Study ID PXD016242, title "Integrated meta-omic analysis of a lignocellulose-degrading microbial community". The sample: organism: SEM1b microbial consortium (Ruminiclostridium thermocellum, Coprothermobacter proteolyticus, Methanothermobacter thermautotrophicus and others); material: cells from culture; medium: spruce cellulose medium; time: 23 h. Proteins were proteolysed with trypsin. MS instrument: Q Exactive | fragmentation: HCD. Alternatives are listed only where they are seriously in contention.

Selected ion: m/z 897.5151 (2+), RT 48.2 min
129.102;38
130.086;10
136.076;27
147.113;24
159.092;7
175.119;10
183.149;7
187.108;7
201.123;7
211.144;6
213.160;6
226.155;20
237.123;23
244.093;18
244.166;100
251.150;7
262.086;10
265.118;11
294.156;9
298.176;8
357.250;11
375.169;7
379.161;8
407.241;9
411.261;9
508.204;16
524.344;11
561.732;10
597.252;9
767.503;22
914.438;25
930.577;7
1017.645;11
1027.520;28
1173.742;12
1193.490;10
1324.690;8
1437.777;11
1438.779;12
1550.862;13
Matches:
1) TYNEIGVHIPSILLPK (near certain, 99%)
Modifications: none | Formula: C84H136N20O23 | Calculated mass: 1793.0087 Da | Precursor mass error: +3.9 ppm | Explained intensity: 86% | Bond coverage: 11 of 15 | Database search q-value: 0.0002 | From protein: Uncharacterized conserved protein UCP033563 (Cthe_3196, A3DKB2) | Position in protein: 6-21 | Species: Acetivibrio thermocellus | Residues whose order the peaks leave open: T1-Y2, G6-V7, P10-I12
Peak annotations: {"244.17": "y2", "129.10": "y1-H2O", "1027.52": "b9", "136.08": "imm Y", "914.44": "b8", "147.11": "y1", "237.12": "a2", "767.50": "y7", "226.16": "y2-H2O", "244.09": "internal NE", "508.20": "b4", "1550.86": "b14", "1173.74": "y11", "1438.78": "b13 13C", "1437.78": "b13", "265.12": "b2", "1017.65": "y9", "357.25": "y3", "524.34": "internal PSILL", "130.09": "y1-NH3", "294.16": "internal GVH", "411.26": "internal IPSI", "407.24": "internal IGVH", "379.16": "b3", "1324.69": "b12", "298.18": "internal IPS", "183.15": "internal IP-CO", "201.12": "internal SI", "251.15": "internal HI", "211.14": "internal IP"}